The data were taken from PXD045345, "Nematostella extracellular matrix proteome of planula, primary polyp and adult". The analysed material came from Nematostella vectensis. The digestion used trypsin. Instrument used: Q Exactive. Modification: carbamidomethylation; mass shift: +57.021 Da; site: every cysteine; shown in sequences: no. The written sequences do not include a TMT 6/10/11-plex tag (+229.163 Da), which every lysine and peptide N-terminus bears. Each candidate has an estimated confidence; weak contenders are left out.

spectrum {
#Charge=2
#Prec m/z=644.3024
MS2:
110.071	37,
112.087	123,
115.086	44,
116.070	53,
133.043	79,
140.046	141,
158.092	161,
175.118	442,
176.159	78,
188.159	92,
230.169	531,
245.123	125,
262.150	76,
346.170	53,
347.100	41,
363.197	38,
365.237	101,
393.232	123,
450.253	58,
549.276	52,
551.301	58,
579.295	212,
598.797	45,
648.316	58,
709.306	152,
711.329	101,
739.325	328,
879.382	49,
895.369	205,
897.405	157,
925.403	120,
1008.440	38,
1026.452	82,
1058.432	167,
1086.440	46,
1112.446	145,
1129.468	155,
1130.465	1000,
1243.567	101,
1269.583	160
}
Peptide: YGECWTSR, probability 99%
PTMs: only the fixed ones
Molecular formula: C53[13C]4H83N14[15N]O17S
Precursor error: -1.1 ppm
Bonds covered: 7 of 7
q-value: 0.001
Taxon: Nematostella vectensis
Neutral mass: 1286.590 Da
Specificity: one end was not made by the enzyme
Order not shown by the fragments: none
Marked peaks: 112.087: imm. R-NH3 | 133.043: imm. C(cam) | 158.092: y1-NH3 | 175.118: y1 | 230.169: whole tag | 245.123: y2-NH3 | 262.150: y2 | 346.170: y3-NH3 | 347.100: int GEC | 363.197: y3 | 365.237: a1 | 393.232: b1 | 450.253: b2 | 549.276: y4 | 551.301: a3 | 579.295: b3 | 709.306: y5 | 711.329: a4 | 739.325: b4 | 895.369: y7 | 897.405: a5 | 925.403: b5 | 1008.440: b6-H2O | 1026.452: b6